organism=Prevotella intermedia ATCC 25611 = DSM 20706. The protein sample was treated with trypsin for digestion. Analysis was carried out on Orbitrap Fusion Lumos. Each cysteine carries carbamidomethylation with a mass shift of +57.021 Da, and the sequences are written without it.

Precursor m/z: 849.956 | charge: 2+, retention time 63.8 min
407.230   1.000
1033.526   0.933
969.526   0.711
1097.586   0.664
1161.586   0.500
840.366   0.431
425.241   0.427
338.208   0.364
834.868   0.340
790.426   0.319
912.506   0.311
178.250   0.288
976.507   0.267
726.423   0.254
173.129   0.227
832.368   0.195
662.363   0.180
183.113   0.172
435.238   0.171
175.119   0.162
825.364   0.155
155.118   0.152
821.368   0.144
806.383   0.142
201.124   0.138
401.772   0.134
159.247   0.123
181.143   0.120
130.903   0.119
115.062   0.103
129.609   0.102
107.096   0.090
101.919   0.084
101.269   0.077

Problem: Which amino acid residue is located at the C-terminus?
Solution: Arginine, R.

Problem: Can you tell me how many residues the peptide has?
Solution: 14 amino acid residues.

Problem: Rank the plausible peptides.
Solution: [Gln->pyro-Glu]-QILSIQGWQNLIM[Oxidation]R (0.99)

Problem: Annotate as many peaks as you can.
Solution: internal LS-CO at 173.13 | y1 at 175.12 | internal LS-H2O at 183.11 | internal LS at 201.12 | b3 at 338.21 | b4-H2O at 407.23 | b4 at 425.24 | y3 at 435.24 | y5 at 662.36 | y6-CH4SO at 726.42 | y6 at 790.43 | y7-CH4SO at 912.51 | y8-CH4SO at 969.53 | y7 at 976.51 | y8 at 1033.53 | y9-CH4SO at 1097.59 | y9 at 1161.59

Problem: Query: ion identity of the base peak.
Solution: m/z 407.230 corresponds to b4-H2O, i.e. the first 4 residues (QILS), charge 1+ after loss of water.

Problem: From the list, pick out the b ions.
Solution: b3 and b4.

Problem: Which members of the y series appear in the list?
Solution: y1, y3, y5, y6, y7, y8 and y9.